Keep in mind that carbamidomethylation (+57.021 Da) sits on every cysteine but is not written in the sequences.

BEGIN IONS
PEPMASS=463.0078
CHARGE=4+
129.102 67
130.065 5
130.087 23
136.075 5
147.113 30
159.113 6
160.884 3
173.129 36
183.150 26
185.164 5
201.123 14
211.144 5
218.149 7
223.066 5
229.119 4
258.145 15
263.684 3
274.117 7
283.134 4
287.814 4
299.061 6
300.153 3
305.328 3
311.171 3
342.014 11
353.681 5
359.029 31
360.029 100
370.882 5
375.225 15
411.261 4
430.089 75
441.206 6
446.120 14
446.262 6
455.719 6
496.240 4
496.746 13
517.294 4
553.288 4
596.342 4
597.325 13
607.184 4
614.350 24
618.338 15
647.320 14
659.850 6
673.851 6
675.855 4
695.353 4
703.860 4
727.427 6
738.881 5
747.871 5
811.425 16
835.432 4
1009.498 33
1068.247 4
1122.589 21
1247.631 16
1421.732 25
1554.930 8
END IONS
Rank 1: unidentified
Observed mass: 1848.002 Da

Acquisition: Species: Verticillium dahliae JR2. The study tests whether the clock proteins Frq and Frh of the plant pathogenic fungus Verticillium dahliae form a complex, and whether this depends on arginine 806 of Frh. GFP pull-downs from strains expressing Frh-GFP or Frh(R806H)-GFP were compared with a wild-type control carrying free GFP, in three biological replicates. Sample conditions: strain: JR2; material: mycelium; medium: simulated xylem medium; time: 2 days; extract: GFP pull-down eluate. Proteins were subjected to digestion with trypsin. What were the spectra measured on? Q Exactive HF. Where isotope peaks gave a fragment's charge, it was converted to its singly charged m/z.